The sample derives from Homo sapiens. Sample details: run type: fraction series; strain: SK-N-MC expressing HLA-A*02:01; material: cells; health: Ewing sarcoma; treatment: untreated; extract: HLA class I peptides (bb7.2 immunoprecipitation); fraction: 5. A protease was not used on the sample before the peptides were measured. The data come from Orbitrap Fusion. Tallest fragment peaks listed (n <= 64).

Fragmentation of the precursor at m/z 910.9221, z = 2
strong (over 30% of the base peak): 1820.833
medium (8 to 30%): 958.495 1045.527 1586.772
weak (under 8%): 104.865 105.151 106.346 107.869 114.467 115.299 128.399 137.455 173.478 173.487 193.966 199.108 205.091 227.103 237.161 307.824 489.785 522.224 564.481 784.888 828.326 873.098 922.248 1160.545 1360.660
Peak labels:
958.495,y10
1045.527,y11 +S
1160.545,y12 +D
1360.660,y14 +SL
1586.772,y16 +PE
784.888,y16-H2O^2
1820.833,prec
Ranked matches:
#1 SM(+15.99)PESLDSPTSGRPGVTS (fairly high)
Modified residues: oxidation on M2
Mass error: +2.1 ppm
Explained intensity: 77%
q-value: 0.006
Source protein: PDZ and LIM domain protein 5 (PDLIM5, Q96HC4)
Protein's organism: Homo sapiens
Observed mass: 1819.830 Da